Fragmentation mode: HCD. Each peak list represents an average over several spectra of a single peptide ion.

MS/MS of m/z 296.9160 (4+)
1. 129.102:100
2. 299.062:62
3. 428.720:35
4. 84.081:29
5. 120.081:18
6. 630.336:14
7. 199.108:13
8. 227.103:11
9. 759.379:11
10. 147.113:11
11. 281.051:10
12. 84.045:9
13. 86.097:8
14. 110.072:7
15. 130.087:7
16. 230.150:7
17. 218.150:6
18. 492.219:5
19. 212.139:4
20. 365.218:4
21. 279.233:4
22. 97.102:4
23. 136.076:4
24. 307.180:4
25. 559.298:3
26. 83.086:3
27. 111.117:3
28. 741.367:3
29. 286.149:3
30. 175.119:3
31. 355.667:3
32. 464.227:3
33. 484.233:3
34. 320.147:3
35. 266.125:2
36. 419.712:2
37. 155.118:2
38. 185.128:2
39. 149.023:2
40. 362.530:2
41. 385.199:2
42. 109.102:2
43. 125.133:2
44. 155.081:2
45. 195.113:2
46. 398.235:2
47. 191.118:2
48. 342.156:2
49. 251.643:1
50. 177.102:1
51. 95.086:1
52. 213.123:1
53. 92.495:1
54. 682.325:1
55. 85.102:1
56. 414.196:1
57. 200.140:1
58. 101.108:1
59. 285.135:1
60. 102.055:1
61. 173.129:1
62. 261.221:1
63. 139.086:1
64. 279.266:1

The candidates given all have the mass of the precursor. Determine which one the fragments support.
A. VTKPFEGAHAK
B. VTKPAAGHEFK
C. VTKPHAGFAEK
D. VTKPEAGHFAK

Option D.

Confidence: 99%
Assigned peaks:
ion	m/z
y1	147.113
y2	218.150
y3	365.218
y4²⁺	251.643
y5	559.298
y6	630.336
y7	759.379
y8²⁺	428.720
y8³⁺	286.149
y10³⁺	362.530
y1-H2O	129.102
y1-NH3	130.087
y2-H2O	200.140
y7-H2O	741.367
y8-H2O²⁺	419.712
a2	173.129
AGH internal	266.125
GHF internal	342.156
PEAGH internal	492.219
E-H2O immonium	84.045
K-NH3 immonium	84.081
K immonium	101.108
E immonium	102.055
H immonium	110.072
F immonium	120.081